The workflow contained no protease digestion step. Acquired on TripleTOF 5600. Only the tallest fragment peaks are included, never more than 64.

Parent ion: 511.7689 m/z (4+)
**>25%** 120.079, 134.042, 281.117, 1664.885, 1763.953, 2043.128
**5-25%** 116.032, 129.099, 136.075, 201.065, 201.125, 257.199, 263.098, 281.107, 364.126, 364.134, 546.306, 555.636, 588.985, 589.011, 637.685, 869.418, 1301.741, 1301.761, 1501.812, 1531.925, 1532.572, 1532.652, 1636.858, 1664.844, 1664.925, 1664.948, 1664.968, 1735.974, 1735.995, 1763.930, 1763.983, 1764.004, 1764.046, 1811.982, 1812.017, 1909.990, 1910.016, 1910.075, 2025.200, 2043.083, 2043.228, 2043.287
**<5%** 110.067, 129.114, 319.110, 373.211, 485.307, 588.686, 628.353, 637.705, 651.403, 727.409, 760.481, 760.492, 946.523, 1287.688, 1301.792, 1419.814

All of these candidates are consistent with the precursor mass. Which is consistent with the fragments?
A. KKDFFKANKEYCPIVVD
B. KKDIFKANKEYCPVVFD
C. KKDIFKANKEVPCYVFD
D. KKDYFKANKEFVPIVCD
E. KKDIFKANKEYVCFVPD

C. The number of matched b and y ions is 5 for A, 10 for B, 13 for C, 4 for D and 6 for E.

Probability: 99%
Ions assigned: [(116.032, "y1-H2O"), (120.079, "Imm-F"), (129.099, "b2++"), (134.042, "y1"), (136.075, "Imm-Y"), (257.199, "b2"), (263.098, "y2-H2O"), (281.117, "y2"), (364.134, "internal PCY"), (485.307, "b4"), (555.636, "b14+++"), (637.685, "b16+++"), (651.403, "b11++"), (760.481, "b6"), (1301.761, "b11"), (1501.812, "b13"), (1664.885, "b14"), (1735.974, "a15"), (1763.953, "b15")]